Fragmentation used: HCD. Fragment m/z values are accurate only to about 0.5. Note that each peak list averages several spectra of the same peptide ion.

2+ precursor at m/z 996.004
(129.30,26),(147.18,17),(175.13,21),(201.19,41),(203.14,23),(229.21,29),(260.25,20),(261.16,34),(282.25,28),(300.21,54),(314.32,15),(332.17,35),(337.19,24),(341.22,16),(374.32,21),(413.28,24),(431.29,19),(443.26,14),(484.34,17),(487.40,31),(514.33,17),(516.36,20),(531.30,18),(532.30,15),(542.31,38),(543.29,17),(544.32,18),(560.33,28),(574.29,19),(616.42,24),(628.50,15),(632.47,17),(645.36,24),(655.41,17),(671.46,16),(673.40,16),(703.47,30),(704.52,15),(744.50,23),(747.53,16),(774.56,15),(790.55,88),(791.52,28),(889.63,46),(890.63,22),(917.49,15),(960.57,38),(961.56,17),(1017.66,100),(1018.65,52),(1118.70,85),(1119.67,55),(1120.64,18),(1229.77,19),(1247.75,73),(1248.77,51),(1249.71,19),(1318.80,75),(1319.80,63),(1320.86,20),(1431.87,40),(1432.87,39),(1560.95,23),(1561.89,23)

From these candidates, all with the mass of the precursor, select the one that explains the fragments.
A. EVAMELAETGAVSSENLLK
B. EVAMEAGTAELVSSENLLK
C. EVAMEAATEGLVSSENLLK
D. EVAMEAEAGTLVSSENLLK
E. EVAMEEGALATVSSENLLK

Candidate A. The b and y ions that match come to 20 for A, 13 for B, 14 for C, 13 for D and 14 for E.

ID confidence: firm
Peak annotations:
147.18  y_1
201.19  a_2
229.21  b_2
260.25  y_2
282.25  b_3-H2O
300.21  b_3
413.28  b_4-H2O
431.29  b_4
487.40  y_4
542.31  b_5-H2O
543.29  b_5-H2O 13C
560.33  b_5
616.42  y_5
645.36  a_6
655.41  b_6-H2O
673.40  b_6
703.47  y_6
704.52  y_6 13C
744.50  b_7
790.55  y_7
791.52  y_7 13C
889.63  y_8
890.63  y_8 13C
960.57  y_9
961.56  y_9 13C
1017.66  y_10
1018.65  y_10 13C
1118.70  y_11
1119.67  y_11 13C
1229.77  y_12-H2O
1247.75  y_12
1248.77  y_12 13C
1318.80  y_13
1319.80  y_13 13C
1431.87  y_14
1432.87  y_14 13C
1560.95  y_15
1561.89  y_15 13C